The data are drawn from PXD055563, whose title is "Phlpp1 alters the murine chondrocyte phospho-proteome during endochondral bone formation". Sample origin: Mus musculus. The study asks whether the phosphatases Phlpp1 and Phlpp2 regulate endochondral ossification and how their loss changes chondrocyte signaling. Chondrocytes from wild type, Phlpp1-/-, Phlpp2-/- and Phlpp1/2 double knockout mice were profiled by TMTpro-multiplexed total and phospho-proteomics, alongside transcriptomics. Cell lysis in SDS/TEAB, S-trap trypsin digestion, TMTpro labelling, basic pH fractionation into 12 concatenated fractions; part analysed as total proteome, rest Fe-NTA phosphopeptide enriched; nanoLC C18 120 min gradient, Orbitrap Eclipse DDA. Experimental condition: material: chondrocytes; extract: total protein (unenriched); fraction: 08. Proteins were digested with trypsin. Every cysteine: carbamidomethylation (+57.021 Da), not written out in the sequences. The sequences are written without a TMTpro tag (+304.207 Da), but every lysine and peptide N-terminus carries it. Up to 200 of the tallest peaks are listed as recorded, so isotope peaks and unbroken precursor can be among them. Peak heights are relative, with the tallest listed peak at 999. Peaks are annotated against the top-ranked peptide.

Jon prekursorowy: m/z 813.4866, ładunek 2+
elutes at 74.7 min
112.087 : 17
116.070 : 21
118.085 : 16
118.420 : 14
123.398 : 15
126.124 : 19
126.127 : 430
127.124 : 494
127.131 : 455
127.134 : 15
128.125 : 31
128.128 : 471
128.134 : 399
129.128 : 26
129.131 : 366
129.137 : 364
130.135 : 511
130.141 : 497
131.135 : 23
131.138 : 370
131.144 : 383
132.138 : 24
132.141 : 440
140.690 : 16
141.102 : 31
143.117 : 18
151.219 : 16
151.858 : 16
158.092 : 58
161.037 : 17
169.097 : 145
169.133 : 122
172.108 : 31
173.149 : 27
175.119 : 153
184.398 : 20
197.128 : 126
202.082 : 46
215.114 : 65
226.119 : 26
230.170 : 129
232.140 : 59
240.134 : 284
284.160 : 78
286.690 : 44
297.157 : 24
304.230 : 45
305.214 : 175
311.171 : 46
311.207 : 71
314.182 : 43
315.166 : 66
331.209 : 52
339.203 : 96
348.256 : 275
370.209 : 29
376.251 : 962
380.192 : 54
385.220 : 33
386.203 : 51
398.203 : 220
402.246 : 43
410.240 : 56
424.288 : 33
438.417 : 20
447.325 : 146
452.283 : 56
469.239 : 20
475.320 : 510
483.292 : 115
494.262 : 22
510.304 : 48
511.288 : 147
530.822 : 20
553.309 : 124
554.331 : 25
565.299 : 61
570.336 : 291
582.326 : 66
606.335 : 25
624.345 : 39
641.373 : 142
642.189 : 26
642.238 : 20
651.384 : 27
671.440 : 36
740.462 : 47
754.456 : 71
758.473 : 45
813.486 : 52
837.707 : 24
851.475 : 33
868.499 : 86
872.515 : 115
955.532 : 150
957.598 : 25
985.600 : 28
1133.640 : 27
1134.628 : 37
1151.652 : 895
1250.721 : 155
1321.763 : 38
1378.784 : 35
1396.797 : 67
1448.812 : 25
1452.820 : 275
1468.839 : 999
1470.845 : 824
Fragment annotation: 175.119 y1+, 232.140 y2+, 331.209 y3+, 402.246 y4+, 570.336 y6+, 641.373 y7+, 754.456 y8+, 868.499 y9+, 955.532 y10+, 1151.652 y12+, 1250.721 y13+, 376.251 b1+, 475.320 b2+, 671.440 b4+, 758.473 b5+, 872.515 b6+, 985.600 b7+, 158.092 y1-NH3+, 215.114 y2-NH3+, 314.182 y3-NH3+, 385.220 y4-NH3+, 553.309 y6-NH3+, 624.345 y7-NH3+, 851.475 y9-NH3+, 1133.640 y12-H2O+, 1134.628 y12-NH3+, 740.462 b5-H2O+, 348.256 a1+, 447.325 a2+, 813.486 p++, 141.102 internal AP-CO, 169.097 internal AP, 169.133 internal VP-CO, 197.128 internal VP, 202.082 internal SN, 240.134 internal APA, 284.160 internal PVS, 297.157 internal SNI-H2O, 311.171 internal APAA, 315.166 internal SNI, 339.203 internal PAAV, 386.203 internal SNIA, 398.203 internal PVSN, 511.288 internal PVSNI, 582.326 internal PVSNIA, 112.087 R-NH3 immonium, 305.214 tag ion, 126.124 tag reporter, 126.127 tag reporter, 127.124 tag reporter, 127.131 tag reporter, 127.134 tag reporter, 128.125 tag reporter, 128.128 tag reporter, 128.134 tag reporter, 129.128 tag reporter, 129.131 tag reporter, 129.137 tag reporter, 130.135 tag reporter, 130.141 tag reporter, 131.135 tag reporter, 131.138 tag reporter, 131.144 tag reporter, 132.138 tag reporter, 132.141 tag reporter
Leading candidate: AVPVSNIAPAAVGR
Assignment confidence: very strong
PTMs: only the fixed ones | Theoretical neutral mass: 1624.9585 Da | Matched intensity: 77% | Bonds covered: 11 of 13 | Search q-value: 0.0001 | Protein match: Pyridoxal-dependent decarboxylase domain-containing protein 1 (Pdxdc1, Q99K01) | Protein positions: 407-420 | Taxon: Mus musculus | Order taken from the database: P3-V4, P9-A10